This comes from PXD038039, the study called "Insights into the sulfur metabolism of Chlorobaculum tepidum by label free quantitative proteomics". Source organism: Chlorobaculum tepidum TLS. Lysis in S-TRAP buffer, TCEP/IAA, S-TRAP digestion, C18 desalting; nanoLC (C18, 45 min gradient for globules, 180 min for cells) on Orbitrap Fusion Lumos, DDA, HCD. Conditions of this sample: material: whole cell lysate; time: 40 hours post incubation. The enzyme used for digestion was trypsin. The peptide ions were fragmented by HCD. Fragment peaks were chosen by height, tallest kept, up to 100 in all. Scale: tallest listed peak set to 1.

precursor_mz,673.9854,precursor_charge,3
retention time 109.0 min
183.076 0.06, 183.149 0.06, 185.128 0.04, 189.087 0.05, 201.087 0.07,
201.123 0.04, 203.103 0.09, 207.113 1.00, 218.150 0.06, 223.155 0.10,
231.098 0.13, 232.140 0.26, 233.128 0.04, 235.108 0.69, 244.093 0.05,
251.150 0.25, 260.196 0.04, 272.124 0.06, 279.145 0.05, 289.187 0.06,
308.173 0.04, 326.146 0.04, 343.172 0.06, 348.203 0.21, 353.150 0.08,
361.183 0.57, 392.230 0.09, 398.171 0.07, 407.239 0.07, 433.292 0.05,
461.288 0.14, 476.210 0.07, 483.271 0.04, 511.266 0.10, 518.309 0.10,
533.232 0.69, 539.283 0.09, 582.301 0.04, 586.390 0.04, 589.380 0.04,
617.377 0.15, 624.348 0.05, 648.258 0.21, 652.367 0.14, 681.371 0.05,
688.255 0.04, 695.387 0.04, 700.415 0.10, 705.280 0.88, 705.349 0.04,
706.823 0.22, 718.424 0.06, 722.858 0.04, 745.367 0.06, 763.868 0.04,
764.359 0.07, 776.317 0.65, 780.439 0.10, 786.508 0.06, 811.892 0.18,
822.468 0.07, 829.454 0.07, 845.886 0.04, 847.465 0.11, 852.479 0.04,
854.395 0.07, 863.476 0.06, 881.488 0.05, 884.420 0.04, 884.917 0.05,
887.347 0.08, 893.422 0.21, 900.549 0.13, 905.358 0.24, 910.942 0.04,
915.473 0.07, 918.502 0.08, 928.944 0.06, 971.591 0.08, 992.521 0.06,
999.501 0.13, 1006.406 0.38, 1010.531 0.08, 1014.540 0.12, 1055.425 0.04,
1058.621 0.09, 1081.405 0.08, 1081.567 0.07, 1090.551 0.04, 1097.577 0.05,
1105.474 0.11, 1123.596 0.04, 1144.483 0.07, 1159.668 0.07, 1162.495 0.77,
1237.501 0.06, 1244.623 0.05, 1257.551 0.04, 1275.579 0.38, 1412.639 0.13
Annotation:
y2+ +GR: 232.140
y3+ +E: 361.183
y4+ +D: 476.210
y5+ +G: 533.232
y6+ +D: 648.258
y7+ +G: 705.280
y8+ +A: 776.317
y9+ +E: 905.358
y10+ +T: 1006.406
y11+ +V: 1105.474
y12+ +G: 1162.495
y13+ +L: 1275.579
y14+ +H: 1412.639
y14++: 706.823
y16++ +PL: 811.892
y17++ +Y: 893.422
y18++ +A: 928.944
b2+ +YA: 235.108
b3+ +Y: 398.171
b6+ +PLH: 745.367
b8+ +LG: 915.473
b9+ +V: 1014.540
b11+ +TE: 1244.623
y3-H2O+: 343.172
y7-NH3+: 688.255
y9-H2O+: 887.347
y12-H2O+: 1144.483
y17-H2O++: 884.420
y17-NH3++: 884.917
b10-H2O+: 1097.577
b15-H2O++: 763.868
a2+: 207.113
internal-VT: 201.123
internal-TE-CO: 203.103
internal-LH-CO: 223.155
internal-TE: 231.098
internal-AGD: 244.093
internal-LH: 251.150
internal-HLG: 308.173
internal-PLH: 348.203
internal-HLGV: 407.239
internal-PLHL: 461.288
internal-YPLH: 511.266
internal-PLHLG: 518.309
internal-PLHLGV: 617.377
Proposed sequence: YAYPLHLGVTEAGDGDEGR
Confidence in the match: 99%
Not ruled out: none found
Formula: C88H130N24O31 | Calculated monoisotopic mass: 2018.9334 Da | Precursor error: +0.5 ppm | Bond coverage: 16 of 18 | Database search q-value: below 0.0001 | Source protein: 4-hydroxy-3-methylbut-2-en-1-yl diphosphate synthase (flavodoxin) (ispG, Q8KG23) | Protein positions: 295-313 | Protein's organism: Chlorobaculum tepidum | Precursor neutral mass: 2018.934 Da
Another precursor seems to contribute: EALDESDHSDVGILSYAAK, 3+, precursor 673.99. Ions: b2+ 201.087, y2+ 218.150, y3+ 289.187, y5+ 539.283, y6+ 652.367, y8+ 822.468, y11+ 1123.596